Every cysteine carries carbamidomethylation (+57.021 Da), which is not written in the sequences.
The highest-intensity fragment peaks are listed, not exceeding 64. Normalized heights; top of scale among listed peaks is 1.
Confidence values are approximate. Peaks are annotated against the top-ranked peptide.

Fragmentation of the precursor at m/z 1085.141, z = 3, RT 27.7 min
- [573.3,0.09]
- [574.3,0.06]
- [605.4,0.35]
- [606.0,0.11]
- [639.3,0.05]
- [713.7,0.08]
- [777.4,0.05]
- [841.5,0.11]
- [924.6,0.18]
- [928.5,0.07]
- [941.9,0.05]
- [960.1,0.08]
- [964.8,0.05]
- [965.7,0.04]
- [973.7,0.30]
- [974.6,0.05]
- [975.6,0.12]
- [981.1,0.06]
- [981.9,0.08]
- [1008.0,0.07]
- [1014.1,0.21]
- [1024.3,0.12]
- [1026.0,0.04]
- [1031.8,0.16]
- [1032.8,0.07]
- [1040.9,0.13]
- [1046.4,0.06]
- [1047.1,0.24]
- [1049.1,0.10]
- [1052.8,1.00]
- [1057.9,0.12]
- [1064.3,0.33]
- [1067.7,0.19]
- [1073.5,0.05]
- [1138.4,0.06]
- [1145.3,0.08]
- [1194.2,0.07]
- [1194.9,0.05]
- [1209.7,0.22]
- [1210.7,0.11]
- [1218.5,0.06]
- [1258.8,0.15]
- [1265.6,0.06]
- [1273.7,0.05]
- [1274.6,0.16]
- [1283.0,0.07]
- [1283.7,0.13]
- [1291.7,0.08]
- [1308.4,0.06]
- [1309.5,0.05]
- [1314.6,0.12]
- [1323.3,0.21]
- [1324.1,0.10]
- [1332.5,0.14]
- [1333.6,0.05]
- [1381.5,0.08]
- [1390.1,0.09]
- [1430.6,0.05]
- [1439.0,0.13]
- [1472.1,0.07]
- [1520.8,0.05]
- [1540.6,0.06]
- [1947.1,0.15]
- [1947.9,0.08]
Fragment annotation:
| m/z | ion |
|---|---|
| 841.5 | y7 |
| 928.5 | y8 +S |
| 1209.7 | y11 +PPS |
| 605.4 | y11^2 |
| 973.7 | y17^2 |
| 1024.3 | y18^2 +T |
| 1138.4 | y20^2 +DN |
| 1381.5 | y24^2 |
| 1439.0 | y25^2 +N |
| 1308.4 | b11 |
| 639.3 | y5-H2O |
| 1194.2 | y21-H2O^2 |
| 1218.5 | y22-H3PO4^2 |
| 1258.8 | y22-H2O^2 |
| 1283.0 | y23-H3PO4^2 |
| 1390.1 | y25-H3PO4^2 |
| 573.3 | b5-H2O |
| 924.6 | y17-H3PO4^2 or y16^2 |
| 1014.1 | b17-H2O^2 or y26^3 |
| 1323.3 | y23-H2O^2 or b24-H3PO4^2 |
| 1332.5 | y23^2 or y24-H3PO4^2 |
| 1052.8 | parent-H3PO4^3 |
| 1210.7 | y11+i |
| 1309.5 | b11+i |
Best candidate: TLYNVEEEDNTPSTHFS[Phospho]PPSSPSM[Oxidation]VVHR (confidence 0.90); else TLYNVEEEDNTPS[Phospho]THFSPPSSPSM[Oxidation]VVHR (confidence 0.05)
Localization is not certain.
Monoisotopic mass: 3252.4071 Da | Protein match: Metabotropic glutamate receptor 1 (Grm1, P97772) | Location: 953-980 | Species: Mus musculus | Measured neutral mass: 3252.401 Da | Order not shown by the fragments: T1-Y3, V5-E8, D9-N10, P12-S17, P18-S20, P22-R28

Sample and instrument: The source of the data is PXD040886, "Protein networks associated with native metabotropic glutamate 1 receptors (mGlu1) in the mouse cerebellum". The sample derives from Mus musculus. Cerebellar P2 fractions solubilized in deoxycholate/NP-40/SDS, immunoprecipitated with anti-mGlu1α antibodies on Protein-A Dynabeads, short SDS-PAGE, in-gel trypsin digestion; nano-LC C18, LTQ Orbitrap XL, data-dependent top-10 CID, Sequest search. Proteolytic enzyme: trypsin. Method used for fragmentation: CID. MS2 resolution: low (0.5 m/z tolerance).